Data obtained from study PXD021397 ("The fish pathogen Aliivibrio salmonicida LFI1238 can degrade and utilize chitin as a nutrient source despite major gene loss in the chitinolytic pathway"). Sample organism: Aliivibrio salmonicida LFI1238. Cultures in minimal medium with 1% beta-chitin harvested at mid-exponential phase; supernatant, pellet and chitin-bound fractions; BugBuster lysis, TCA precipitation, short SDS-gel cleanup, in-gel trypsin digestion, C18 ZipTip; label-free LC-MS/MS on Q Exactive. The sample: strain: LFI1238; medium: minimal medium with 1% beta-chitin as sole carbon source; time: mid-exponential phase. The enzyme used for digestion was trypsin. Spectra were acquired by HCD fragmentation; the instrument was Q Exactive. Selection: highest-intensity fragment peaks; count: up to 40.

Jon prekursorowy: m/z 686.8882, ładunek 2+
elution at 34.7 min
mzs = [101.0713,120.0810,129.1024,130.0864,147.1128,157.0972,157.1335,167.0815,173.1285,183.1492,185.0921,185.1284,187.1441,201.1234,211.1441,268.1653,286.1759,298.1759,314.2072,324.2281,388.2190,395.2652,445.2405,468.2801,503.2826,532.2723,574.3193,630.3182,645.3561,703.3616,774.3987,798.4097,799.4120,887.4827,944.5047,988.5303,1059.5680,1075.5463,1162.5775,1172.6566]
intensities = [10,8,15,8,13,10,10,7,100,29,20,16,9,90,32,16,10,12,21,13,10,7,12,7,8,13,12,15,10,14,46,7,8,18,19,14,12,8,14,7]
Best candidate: TVIATLAEADQIK
Assignment confidence: almost certain, 99%
Other candidates: n/a
Monoisotopic mass: 1371.7609 Da | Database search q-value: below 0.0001 | Species: Aliivibrio salmonicida | Measured neutral mass: 1371.762 Da | Residues the ladder does not order: T1-V2, D10-I12
Peak assignments: {"101.0713": "Q immonium", "129.1024": "y1-H2O", "130.0864": "y1-NH3", "147.1128": "y1", "157.1335": "internal-IA-CO", "173.1285": "a2", "185.1284": "internal-IA", "201.1234": "b2", "268.1653": "internal-IAT-H2O", "286.1759": "internal-IAT", "314.2072": "b3", "468.2801": "b5-H2O", "503.2826": "y4", "574.3193": "y5", "703.3616": "y6", "774.3987": "y7", "887.4827": "y8", "988.5303": "y9", "1059.5680": "y10", "1172.6566": "y11"}